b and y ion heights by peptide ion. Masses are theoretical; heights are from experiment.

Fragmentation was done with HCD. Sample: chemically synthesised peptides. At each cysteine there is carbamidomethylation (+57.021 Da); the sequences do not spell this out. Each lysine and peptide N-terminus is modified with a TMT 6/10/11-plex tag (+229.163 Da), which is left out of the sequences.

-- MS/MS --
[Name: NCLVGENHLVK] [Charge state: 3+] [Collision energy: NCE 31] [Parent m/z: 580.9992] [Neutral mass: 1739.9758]
(344.2131, 10) [b1]
(363.2472, 190) [y4++]
(376.2757, 330) [y1]
(420.2687, 100) [y5++]
(475.3441, 999) [y2]
(504.2438, 60) [b2]
(513.3007, 40) [y7++]
(562.8349, 20) [y8++]
(577.2847, 749) [b8++]
(588.4282, 589) [y3]
(617.3278, 140) [b3]
(633.8267, 330) [b9++]
(683.3610, 100) [b10++]
(716.3962, 160) [b4]
(725.4871, 70) [y4]
(773.4177, 70) [b5]
(839.5300, 40) [y5]
(902.4603, 230) [b6]
(1016.5032, 509) [b7]
(1025.5941, 40) [y7]

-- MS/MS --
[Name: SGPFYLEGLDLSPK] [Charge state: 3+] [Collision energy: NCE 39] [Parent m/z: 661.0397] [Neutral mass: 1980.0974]
(237.1679, 120) [y2++]
(280.6839, 10) [y3++]
(317.2022, 40) [b1]
(374.2237, 50) [b2]
(376.2757, 340) [y1]
(473.3285, 999) [y2]
(560.3605, 370) [y3]
(618.3448, 450) [b4]
(673.4446, 160) [y4]
(781.4082, 769) [b5]
(788.4716, 160) [y5]
(894.4922, 230) [b6]
(901.5556, 20) [y6]
(958.5771, 20) [y7]
(1023.5349, 130) [b7]
(1080.5563, 190) [b8]
(1087.6196, 10) [y8]
(1308.6674, 90) [b10]

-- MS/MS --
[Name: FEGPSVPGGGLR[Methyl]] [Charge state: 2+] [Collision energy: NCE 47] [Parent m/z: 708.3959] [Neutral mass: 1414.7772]
(189.1346, 999) [y1]
(302.2187, 50) [y2]
(359.2401, 40) [y3]
(377.2386, 619) [b1]
(416.2616, 40) [y4]
(473.2831, 40) [y5]
(506.2812, 579) [b2]
(563.3027, 410) [b3]
(570.3358, 340) [y6]
(660.3555, 70) [b4]
(669.4042, 50) [y7]
(747.3875, 400) [b5]
(756.4363, 30) [y8]
(846.4559, 100) [b6]
(853.4890, 60) [y9]
(910.5105, 160) [y10]
(1039.5531, 40) [y11]

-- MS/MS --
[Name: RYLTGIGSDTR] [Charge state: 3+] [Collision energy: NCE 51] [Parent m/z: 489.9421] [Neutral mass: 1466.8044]
(175.1190, 549) [y1]
(193.6393, 240) [b1++]
(275.1710, 20) [b2++]
(276.1666, 999) [y2]
(331.7130, 20) [b3++]
(382.2368, 20) [b4++]
(386.2713, 90) [b1]
(391.1936, 30) [y3]
(410.7476, 90) [b5++]
(478.2256, 10) [y4]
(495.8003, 20) [b7++]
(535.2471, 80) [y5]
(549.3347, 30) [b2]
(662.4187, 20) [b3]
(705.3526, 30) [y7]
(763.4664, 10) [b4]
(806.4003, 20) [y8]
(820.4879, 40) [b5]

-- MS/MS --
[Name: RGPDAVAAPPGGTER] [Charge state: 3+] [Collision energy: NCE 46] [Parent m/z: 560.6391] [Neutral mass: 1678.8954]
(175.1190, 210) [y1]
(193.6393, 30) [b1++]
(222.1500, 30) [b2++]
(270.6764, 20) [b3++]
(304.1616, 20) [y2]
(308.6561, 130) [y6++]
(328.1899, 999) [b4++]
(357.1825, 50) [y7++]
(363.7084, 310) [b5++]
(386.2713, 60) [b1]
(413.2426, 230) [b6++]
(443.2928, 10) [b2]
(448.7612, 180) [b7++]
(462.2307, 40) [y4]
(484.2798, 70) [b8++]
(519.2521, 190) [y5]
(540.3455, 20) [b3]
(616.3049, 470) [y6]
(638.3540, 220) [b12++]
(655.3725, 250) [b4]
(713.3577, 180) [y7]
(726.4096, 110) [b5]
(784.3948, 50) [y8]
(825.4780, 60) [b6]
(855.4319, 50) [y9]
(896.5151, 70) [b7]
(967.5522, 20) [b8]
(1025.5375, 30) [y11]

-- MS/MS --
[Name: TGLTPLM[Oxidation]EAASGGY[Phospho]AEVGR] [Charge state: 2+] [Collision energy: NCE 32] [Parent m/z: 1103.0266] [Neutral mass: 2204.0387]
(175.1190, 160) [y1]
(232.1404, 160) [y2]
(331.2179, 410) [b1]
(388.2393, 150) [b2]
(460.2514, 30) [y4]
(501.3234, 509) [b3]
(531.2885, 40) [y5]
(602.3711, 999) [b4]
(774.3182, 30) [y6]
(802.3447, 30) [y15++]
(812.5079, 170) [b6]
(831.3397, 50) [y7]
(852.8686, 30) [y16++]
(888.3611, 140) [y8]
(959.5433, 50) [b7]
(975.3931, 200) [y9]
(1046.4303, 180) [y10]
(1088.5859, 110) [b8]
(1117.4674, 230) [y11]
(1159.6230, 80) [b9]
(1230.6602, 80) [b10]
(1246.5100, 80) [y12]
(1317.6921, 50) [b11]
(1393.5454, 30) [y13]
(1506.6294, 30) [y14]
(1603.6823, 180) [y15]
(1704.7299, 30) [y16]
(1874.8445, 40) [b16]

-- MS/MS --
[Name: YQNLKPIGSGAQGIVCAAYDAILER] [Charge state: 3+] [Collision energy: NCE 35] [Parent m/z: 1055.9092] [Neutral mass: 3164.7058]
(175.1190, 461) [y1]
(304.1616, 51) [y2]
(393.2336, 230) [b1]
(417.2456, 102) [y3]
(521.2921, 154) [b2]
(530.3297, 51) [y4]
(553.3422, 845) [b5++]
(601.3668, 999) [y5]
(601.8685, 102) [b6++]
(635.3350, 230) [b3]
(658.4105, 307) [b7++]
(686.9213, 128) [b8++]
(716.3937, 154) [y6]
(730.4373, 154) [b9++]
(748.4191, 282) [b4]
(758.9481, 256) [b10++]
(794.4666, 307) [b11++]
(858.4958, 384) [b12++]
(879.4570, 154) [y7]
(887.0066, 819) [b13++]
(943.5486, 359) [b14++]
(993.0828, 230) [b15++]
(1021.5313, 282) [y9]
(1073.0981, 102) [b16++]
(1105.6770, 359) [b5]
(1108.6167, 77) [b17++]
(1144.1353, 77) [b18++]
(1181.5619, 435) [y10]
(1209.6543, 77) [y21++]
(1280.6304, 538) [y11]
(1283.1804, 51) [b20++]
(1315.8138, 77) [b7]
(1323.2178, 51) [y23++]
(1393.7144, 77) [y12]
(1450.7358, 333) [y13]
(1578.7944, 102) [y14]
(1649.8315, 51) [y15]
(1706.8530, 77) [y16]
(1850.9065, 128) [y18]

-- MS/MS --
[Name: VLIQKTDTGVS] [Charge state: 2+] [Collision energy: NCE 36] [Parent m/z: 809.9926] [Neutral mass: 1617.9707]
(329.2386, 490) [b1]
(442.3227, 509) [b2]
(520.8652, 120) [b5++]
(555.4067, 290) [b3]
(571.3891, 90) [b6++]
(628.9026, 999) [b7++]
(679.4264, 210) [b8++]
(683.4653, 160) [b4]
(707.9371, 539) [b9++]
(757.4713, 340) [b10++]
(936.5200, 180) [y7]
(1064.5785, 190) [y8]
(1177.6626, 160) [y9]
(1256.7979, 50) [b7]
(1290.7467, 300) [y10]

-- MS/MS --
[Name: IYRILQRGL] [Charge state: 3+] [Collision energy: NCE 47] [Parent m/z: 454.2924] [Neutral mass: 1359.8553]
(132.1019, 210) [y1]
(189.1234, 150) [y2]
(331.7130, 659) [b3++]
(343.2543, 999) [b1]
(345.2245, 140) [y3]
(428.2798, 10) [y7++]
(444.7971, 80) [b5++]
(473.2831, 460) [y4]
(506.3176, 280) [b2]
(508.8264, 90) [b6++]
(509.8115, 80) [y8++]
(586.3671, 390) [y5]
(662.4187, 10) [b3]
(699.4512, 120) [y6]

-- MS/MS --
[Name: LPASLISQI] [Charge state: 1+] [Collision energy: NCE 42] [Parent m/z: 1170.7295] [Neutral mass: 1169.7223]
(343.2543, 999) [b1]
(440.3070, 120) [b2]
(511.3441, 230) [b3]
(598.3762, 470) [b4]
(711.4603, 100) [b5]
(824.5443, 20) [b6]
(911.5764, 10) [b7]

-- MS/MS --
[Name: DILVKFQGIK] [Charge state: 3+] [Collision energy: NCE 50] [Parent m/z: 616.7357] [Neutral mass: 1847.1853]
(345.1971, 999) [b1]
(376.2757, 250) [y1]
(458.2812, 559) [b2]
(489.3598, 50) [y2]
(514.3494, 30) [b5++]
(546.3813, 140) [y3]
(571.3653, 549) [b3]
(587.8837, 10) [b6++]
(651.9129, 10) [b7++]
(670.4337, 200) [b4]
(674.4398, 60) [y4]
(821.5082, 70) [y5]

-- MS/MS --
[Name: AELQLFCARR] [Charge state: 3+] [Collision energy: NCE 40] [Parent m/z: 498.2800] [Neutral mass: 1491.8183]
(175.1190, 999) [y1]
(201.6322, 40) [y3++]
(281.6476, 40) [y4++]
(301.2073, 200) [b1]
(331.2201, 20) [y2]
(355.1818, 60) [y5++]
(402.2572, 190) [y3]
(411.7238, 40) [y6++]
(430.2499, 959) [b2]
(475.7531, 30) [y7++]
(532.2951, 100) [y8++]
(543.3340, 829) [b3]
(562.2878, 80) [y4]
(596.8164, 50) [y9++]
(671.3926, 619) [b4]
(709.3563, 80) [y5]
(784.4766, 130) [b5]
(822.4403, 40) [y6]
(931.5450, 30) [b6]
(1063.5829, 20) [y8]
(1091.5757, 20) [b7]

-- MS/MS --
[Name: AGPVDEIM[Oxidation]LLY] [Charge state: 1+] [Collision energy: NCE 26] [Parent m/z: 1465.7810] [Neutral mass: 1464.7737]
(301.2073, 40) [b1]
(358.2288, 40) [b2]
(554.3500, 140) [b4]
(668.3688, 10) [y5]
(669.3769, 669) [b5]
(798.4195, 360) [b6]
(911.5035, 579) [b7]
(1058.5389, 330) [b8]
(1108.5594, 20) [y9]
(1165.5809, 100) [y10]
(1171.6230, 559) [b9]
(1284.7070, 999) [b10]

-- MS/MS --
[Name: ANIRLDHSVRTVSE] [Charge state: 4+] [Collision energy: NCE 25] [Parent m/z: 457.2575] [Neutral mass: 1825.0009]
(148.0604, 387) [y1]
(235.0925, 236) [y2]
(350.5400, 269) [b7+++]
(379.5506, 107) [b8+++]
(389.2087, 43) [y7++]
(412.5735, 21) [b9+++]
(415.2502, 11) [b2]
(456.7769, 591) [b6++]
(464.6071, 43) [b10+++]
(498.2897, 97) [b11+++]
(525.3063, 344) [b7++]
(531.3125, 537) [b12+++]
(560.3232, 999) [b13+++]
(568.8223, 21) [b8++]
(591.3097, 86) [y5]
(690.3781, 75) [y6]
(777.4101, 86) [y7]